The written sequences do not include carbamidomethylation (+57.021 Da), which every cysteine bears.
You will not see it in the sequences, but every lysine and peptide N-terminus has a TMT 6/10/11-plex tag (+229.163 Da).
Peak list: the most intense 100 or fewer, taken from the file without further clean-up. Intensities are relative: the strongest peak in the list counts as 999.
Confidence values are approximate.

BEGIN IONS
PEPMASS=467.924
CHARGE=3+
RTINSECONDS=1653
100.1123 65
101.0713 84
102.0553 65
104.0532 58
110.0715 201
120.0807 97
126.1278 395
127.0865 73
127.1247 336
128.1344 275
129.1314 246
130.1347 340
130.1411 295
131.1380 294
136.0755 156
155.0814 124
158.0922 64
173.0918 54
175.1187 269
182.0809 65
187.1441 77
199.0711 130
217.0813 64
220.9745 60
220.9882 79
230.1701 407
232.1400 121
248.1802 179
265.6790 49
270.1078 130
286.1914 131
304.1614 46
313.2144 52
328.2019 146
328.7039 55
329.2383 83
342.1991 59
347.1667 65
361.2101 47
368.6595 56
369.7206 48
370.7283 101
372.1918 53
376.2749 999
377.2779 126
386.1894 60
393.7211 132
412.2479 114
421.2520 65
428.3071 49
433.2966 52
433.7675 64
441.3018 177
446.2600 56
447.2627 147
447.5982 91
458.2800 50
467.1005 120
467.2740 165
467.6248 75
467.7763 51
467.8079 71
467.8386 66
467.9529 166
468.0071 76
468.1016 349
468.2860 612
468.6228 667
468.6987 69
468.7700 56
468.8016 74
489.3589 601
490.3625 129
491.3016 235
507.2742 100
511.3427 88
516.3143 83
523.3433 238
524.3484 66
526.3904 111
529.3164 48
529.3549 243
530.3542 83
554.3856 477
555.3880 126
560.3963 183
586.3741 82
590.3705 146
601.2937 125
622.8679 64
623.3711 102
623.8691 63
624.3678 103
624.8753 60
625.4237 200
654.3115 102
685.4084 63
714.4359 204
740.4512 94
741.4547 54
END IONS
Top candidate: DLAEQAEAIGR (prob. 0.90)
Chemical formula: C56[13C]4H101N16[15N]O21
Monoisotopic mass: 1400.7462 Da
Bond coverage: 4 of 10
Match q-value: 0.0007
Order not fixed by the main ion series: D1-L2, E4-I9
Peaks accounted for: 101.0713 (Imm-Q), 102.0553 (Imm-E), 126.1278 (tag reporter), 127.1247 (tag reporter), 128.1344 (tag reporter), 129.1314 (tag reporter), 130.1347 (tag reporter), 130.1411 (tag reporter), 131.1380 (tag reporter), 158.0922 (y1-NH3), 175.1187 (y1), 230.1701 (whole tag), 232.1400 (y2), 458.2800 (b2), 529.3164 (b3)

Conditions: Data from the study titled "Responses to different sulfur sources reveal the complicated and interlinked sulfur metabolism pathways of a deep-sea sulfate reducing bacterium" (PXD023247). Sample source (organism): Oceanidesulfovibrio marinus. Conditions of this sample: run type: fraction series; strain: CS1; material: cells. Enzyme used for proteolysis: trypsin. Data were collected with HCD fragmentation on Q Exactive Plus.